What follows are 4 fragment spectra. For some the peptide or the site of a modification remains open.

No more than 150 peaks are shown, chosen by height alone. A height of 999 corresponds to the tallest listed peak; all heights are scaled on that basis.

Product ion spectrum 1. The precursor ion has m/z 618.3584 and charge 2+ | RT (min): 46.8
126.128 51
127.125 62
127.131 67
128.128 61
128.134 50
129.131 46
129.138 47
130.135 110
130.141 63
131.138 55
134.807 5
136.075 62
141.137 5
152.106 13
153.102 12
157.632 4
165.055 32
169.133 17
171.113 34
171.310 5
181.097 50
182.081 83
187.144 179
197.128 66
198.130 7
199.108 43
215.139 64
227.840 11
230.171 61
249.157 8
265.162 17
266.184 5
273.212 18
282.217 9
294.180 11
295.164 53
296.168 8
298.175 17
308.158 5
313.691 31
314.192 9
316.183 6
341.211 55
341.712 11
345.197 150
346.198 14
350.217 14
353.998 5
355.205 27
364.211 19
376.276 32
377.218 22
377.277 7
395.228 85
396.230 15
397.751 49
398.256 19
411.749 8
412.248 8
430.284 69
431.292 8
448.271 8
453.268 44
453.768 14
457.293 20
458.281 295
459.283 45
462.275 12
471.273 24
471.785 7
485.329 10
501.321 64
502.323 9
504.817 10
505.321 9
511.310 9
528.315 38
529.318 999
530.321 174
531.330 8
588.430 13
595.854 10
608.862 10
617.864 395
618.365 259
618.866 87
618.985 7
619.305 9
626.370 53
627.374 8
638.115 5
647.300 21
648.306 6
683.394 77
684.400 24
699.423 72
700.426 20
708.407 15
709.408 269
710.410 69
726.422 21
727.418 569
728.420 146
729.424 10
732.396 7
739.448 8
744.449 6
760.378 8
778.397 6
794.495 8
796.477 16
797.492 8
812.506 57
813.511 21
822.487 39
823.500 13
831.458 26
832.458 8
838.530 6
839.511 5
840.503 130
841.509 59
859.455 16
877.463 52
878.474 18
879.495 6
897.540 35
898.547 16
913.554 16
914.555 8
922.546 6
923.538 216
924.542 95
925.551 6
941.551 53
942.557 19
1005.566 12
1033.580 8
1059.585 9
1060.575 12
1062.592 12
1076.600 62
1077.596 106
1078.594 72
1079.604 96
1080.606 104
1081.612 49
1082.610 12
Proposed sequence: (tmt)-DIAPTLTLY, 99%
Matched peaks: 529.318: b3; 727.418: b5; 458.281: b2; 709.408: b5-H2O; 923.538: b7-H2O; 187.144: int. TL-CO; 530.321: b3 isotope; 345.197: b1; 728.420: b5 isotope; 840.503: b6; 130.135: reporter ion; 924.542: b7-H2O isotope; 182.081: y1; 699.423: a5; 430.284: a2; 710.410: b5-H2O isotope; 127.131: reporter ion; 197.128: int. TL-H2O; 501.321: a3; 215.139: int. TL; 130.141: reporter ion; 127.125: reporter ion; 136.075: immonium Y; 128.128: reporter ion; 230.171: tag ion; 841.509: b6 isotope; 812.506: a6; 131.138: reporter ion; 941.551: b7; 626.370: b4; 295.164: y2; 126.128: reporter ion; 181.097: int. PT-H2O; 128.134: reporter ion; 129.138: reporter ion; 129.131: reporter ion; 459.283: b2 isotope; 199.108: int. PT; 822.487: b6-H2O; 171.113: int. PT-CO; 813.511: a6 isotope; 700.426: a5 isotope; 942.557: b7 isotope; 913.554: a7; 346.198: b1 isotope; 729.424: b5 2nd isotope; 502.323: a3 isotope; 511.310: b3-H2O; 296.168: y2 isotope; 914.555: a7 isotope; 627.374: b4 isotope; 198.130: int. TL-H2O isotope; 925.551: b7-H2O 2nd isotope

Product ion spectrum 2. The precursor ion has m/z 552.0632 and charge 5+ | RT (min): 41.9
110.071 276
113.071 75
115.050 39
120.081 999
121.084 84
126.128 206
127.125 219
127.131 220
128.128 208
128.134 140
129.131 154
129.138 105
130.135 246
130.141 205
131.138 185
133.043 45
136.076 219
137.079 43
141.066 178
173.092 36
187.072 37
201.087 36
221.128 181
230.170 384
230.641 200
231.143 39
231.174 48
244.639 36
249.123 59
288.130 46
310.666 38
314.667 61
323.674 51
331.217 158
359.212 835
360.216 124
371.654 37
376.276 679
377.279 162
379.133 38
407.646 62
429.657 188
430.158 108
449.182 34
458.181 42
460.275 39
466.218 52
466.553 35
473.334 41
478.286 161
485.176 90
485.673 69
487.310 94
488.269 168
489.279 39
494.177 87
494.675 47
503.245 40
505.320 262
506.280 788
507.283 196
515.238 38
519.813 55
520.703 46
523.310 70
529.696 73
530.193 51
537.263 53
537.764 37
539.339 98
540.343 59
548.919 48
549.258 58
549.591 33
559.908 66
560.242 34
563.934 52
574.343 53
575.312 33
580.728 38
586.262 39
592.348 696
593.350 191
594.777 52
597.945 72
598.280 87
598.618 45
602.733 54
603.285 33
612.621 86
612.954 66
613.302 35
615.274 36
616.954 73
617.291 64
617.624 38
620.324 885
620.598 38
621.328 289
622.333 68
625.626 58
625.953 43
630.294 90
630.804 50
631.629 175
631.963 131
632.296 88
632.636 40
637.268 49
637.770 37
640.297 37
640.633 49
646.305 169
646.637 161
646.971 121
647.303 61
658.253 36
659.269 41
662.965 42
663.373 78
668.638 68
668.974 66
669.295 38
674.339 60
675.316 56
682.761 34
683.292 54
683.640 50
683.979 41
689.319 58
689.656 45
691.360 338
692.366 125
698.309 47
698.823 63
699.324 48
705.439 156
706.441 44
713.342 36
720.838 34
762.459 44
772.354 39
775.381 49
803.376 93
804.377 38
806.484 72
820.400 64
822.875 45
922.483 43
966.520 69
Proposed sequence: (tmt)-EFNAETFTFHADIC(cam)TLSEK(tmt) with a calcium ion in place of two protons (+37.947 Da); the site is not settled, 90%
Matched peaks: 120.081: immonium F; 620.324: b3; 359.212: b1; 506.280: b2; 592.348: y3; 376.276: y1; 230.170: tag ion; 691.360: b4; 621.328: b3 isotope; 110.071: immonium H; 505.320: y2; 130.135: reporter ion; 127.131: reporter ion; 127.125: reporter ion; 128.128: reporter ion; 126.128: reporter ion; 130.141: reporter ion; 507.283: b2 isotope; 593.350: y3 isotope; 131.138: reporter ion; 221.128: int. TF-CO; 646.305: y14+++; 488.269: b2-H2O; 377.279: y1 isotope; 478.286: a2; 646.637: y14+++ isotope; 331.217: a1; 705.439: y4; 129.131: reporter ion; 128.134: reporter ion; 692.366: b4 isotope; 360.216: b1 isotope; 646.971: y14+++ 2nd isotope; 129.138: reporter ion; 487.310: y2-H2O; 803.376: b5-NH3; 612.621: y13+++; 121.084: immonium F isotope; 806.484: y5; 966.520: y6; 622.333: b3 2nd isotope; 612.954: y13+++ isotope; 820.400: b5; 647.303: y14+++ 3rd isotope; 674.339: b4-NH3; 249.123: int. TF; 689.319: y15+++; 574.343: y3-H2O; 231.174: tag ion isotope; 689.656: y15+++ isotope; 133.043: immonium C(cam); 706.441: y4 isotope; 804.377: b5-NH3 isotope; 173.092: int. AE-CO; 201.087: int. AE; 720.838: y10++

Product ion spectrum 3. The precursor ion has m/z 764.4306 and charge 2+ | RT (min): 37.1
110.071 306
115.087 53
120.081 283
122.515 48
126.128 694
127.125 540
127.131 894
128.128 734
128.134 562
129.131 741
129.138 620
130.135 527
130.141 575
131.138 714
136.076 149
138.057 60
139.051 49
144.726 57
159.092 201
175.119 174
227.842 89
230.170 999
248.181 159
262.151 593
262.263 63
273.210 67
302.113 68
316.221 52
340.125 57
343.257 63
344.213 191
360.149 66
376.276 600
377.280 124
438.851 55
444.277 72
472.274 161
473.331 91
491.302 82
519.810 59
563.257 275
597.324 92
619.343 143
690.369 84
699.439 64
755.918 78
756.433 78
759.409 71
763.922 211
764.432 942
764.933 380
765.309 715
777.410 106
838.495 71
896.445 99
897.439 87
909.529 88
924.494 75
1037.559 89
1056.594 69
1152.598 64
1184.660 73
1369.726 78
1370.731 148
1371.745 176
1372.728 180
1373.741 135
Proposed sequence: (tmt)-NQFASFIDK(tmt), 99%
Matched peaks: 230.170: tag ion; 764.432: prec++; 127.131: reporter ion; 129.131: reporter ion; 128.128: reporter ion; 131.138: reporter ion; 126.128: reporter ion; 129.138: reporter ion; 376.276: y1; 130.141: reporter ion; 128.134: reporter ion; 127.125: reporter ion; 130.135: reporter ion; 764.933: prec++ isotope; 120.081: immonium F; 344.213: b1; 472.274: b2; 619.343: b3; 377.280: y1 isotope; 777.410: b5; 1037.559: b7; 909.529: y6; 690.369: b4; 491.302: y2; 755.918: prec-NH3++; 924.494: b6; 1184.660: y8; 444.277: a2; 838.495: y5; 759.409: b5-H2O; 1056.594: y7; 1152.598: b8; 316.221: a1

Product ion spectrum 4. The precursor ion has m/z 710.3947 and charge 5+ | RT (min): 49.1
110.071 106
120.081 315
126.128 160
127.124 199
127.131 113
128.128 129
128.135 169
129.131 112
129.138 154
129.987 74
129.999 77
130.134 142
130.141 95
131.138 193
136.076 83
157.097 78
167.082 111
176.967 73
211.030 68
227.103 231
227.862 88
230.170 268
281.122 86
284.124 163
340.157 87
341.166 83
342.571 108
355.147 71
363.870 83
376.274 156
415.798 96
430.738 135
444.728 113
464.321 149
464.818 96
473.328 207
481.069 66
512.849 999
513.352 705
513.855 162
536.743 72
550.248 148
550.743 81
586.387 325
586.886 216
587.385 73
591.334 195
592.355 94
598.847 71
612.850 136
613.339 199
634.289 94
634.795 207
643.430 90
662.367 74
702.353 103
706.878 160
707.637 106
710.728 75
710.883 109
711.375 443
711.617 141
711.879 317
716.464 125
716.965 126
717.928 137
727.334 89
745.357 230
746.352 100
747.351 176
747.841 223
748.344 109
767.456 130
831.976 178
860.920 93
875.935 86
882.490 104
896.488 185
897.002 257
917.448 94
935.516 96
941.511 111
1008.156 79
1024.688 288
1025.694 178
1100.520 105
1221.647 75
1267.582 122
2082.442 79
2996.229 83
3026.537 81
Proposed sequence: (tmt)-TH(ox)TC(cam)PPC(cam)PAPELLGGPSVFLFPPK(tmt)PK(tmt), 35%; or other, 65%
Matched peaks: 512.849: y5++; 513.352: y5++ isotope; 586.387: y6++; 120.081: immonium F; 1024.688: y5; 230.170: tag ion; 745.357: b4; 586.886: y6++ isotope; 473.328: y2; 127.124: reporter ion; 131.138: reporter ion; 1025.694: y5 isotope; 747.351: b11++; 128.135: reporter ion; 513.855: y5++ 2nd isotope; 126.128: reporter ion; 376.274: y1; 129.138: reporter ion; 464.321: y4++; 550.248: b7++; 130.134: reporter ion; 128.128: reporter ion; 716.965: y8++ isotope; 716.464: y8++; 1267.582: b9; 127.131: reporter ion; 129.131: reporter ion; 110.071: immonium H; 464.818: y4++ isotope; 415.798: y3++; 130.141: reporter ion; 634.289: b9++; 917.448: b15++; 727.334: b4-H2O; 587.385: y6++ 2nd isotope; 355.147: int. C(cam)PP

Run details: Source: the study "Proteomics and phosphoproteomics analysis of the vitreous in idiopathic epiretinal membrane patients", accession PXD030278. In terms of species, the sample is from Homo sapiens. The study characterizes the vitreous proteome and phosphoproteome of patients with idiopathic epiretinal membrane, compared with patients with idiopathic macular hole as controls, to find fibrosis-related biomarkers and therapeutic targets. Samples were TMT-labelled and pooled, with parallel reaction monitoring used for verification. Recorded for this sample: material: vitreous humor. Proteins were digested with trypsin. Acquisition details: instrument Orbitrap Exploris 480, fragmentation HCD.